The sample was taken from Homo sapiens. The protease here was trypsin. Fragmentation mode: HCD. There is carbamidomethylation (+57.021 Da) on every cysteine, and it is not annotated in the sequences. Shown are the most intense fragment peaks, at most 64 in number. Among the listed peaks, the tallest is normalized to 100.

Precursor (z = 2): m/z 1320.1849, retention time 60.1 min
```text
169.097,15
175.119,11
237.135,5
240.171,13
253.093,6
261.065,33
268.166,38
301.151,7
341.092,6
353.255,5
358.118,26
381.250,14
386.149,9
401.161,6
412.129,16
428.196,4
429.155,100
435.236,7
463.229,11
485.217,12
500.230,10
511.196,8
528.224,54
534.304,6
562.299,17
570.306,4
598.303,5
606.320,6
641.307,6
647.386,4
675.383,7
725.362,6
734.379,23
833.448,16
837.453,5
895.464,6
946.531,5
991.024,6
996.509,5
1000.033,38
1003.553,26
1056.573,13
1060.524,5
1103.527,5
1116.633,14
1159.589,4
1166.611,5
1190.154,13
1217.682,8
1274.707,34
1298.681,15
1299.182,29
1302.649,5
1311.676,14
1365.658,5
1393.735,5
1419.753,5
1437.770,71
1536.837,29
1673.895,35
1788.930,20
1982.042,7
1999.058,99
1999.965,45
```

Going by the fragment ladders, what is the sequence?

Precursor m/z = 1320.1849, charge = 2+, neutral mass = 2638.355 Da.

y-ion series, C-terminus onward, starting at 19.018 (water plus a proton):
y1 175.119: +156.101 = R
y(n) 606.320: +431.201 = an unresolved gap
y(n) 734.379: +128.059 = a gap that fits Q, or A + G (order open)
y(n) 833.448: +99.069 = V
y(n) 946.531: +113.083 = L/I
y(n) 1003.553: +57.022 = G
y(n) 1116.633: +113.080 = L/I
y(n) 1217.682: +101.049 = T
y(n) 1274.707: +57.025 = G
y(n) 1437.770: +163.063 = Y
y(n) 1536.837: +99.067 = V
y(n) 1673.895: +137.058 = H
y(n) 1788.930: +115.035 = D
y(n) 1999.058: +210.128 = a gap that fits L/I + P (order open)
Whole peptide (MH+) minus the last y ion: 640.30 = an unresolved gap

Take a proton (1.007) as the start and read the b series from the N-terminus:
b(n) 261.065: +260.058 = an unresolved gap
b(n) 358.118: +97.053 = P
b(n) 429.155: +71.037 = A
b(n) 528.224: +99.069 = V
b(n) 641.307: +113.083 = L/I
b(n) 1103.527: +462.220 = an unresolved gap
b(n) 1365.658: +262.131 = a gap that fits V + Y (order open)

Combined: <260.058>PAVL<210.128>DHVYGTLGLV<128.059><431.201>R. These steps give only the mass of each gap. Each L may be isoleucine.

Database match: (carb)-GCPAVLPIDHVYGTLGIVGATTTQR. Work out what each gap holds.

260.058 Da is (carb)-GC(cam), whose residues add up to 260.058.
210.128 Da is PI, whose residues add up to 210.137.
128.059 Da is GA, whose residues add up to 128.059.
431.201 Da is TTTQ, whose residues add up to 431.202.
Total: 2638.354 Da calculated, 2638.355 Da from the precursor.

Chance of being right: 99%
Ions assigned:
m/z 429.155: b4
m/z 1999.058: y19
m/z 1437.770: y14
m/z 528.224: b5
m/z 268.166: PAV internal
m/z 1000.033: y19^2
m/z 1673.895: y16
m/z 1274.707: y13
m/z 261.065: b2
m/z 1536.837: y15
m/z 1003.553: y10
m/z 358.118: b3
m/z 734.379: y7
m/z 1788.930: y17
m/z 562.299: PIDHV internal
m/z 833.448: y8
m/z 169.097: PA internal
m/z 381.250: PAVL internal
m/z 1116.633: y11
m/z 1311.676: p-17^2
m/z 1056.573: y20^2
m/z 1190.154: y23^2
m/z 175.119: y1
m/z 463.229: PIDH internal
m/z 500.230: a5
m/z 1217.682: y12
m/z 1982.042: y19-17
m/z 401.161: a4
m/z 725.362: PIDHVY internal
m/z 641.307: b6
m/z 991.024: y19-18^2
m/z 606.320: y5
m/z 253.093: DH internal
m/z 837.453: y16^2
m/z 1103.527: b10
m/z 1419.753: y14-18
m/z 946.531: y9
m/z 237.135: HV internal
m/z 1365.658: b12
m/z 428.196: CPAV internal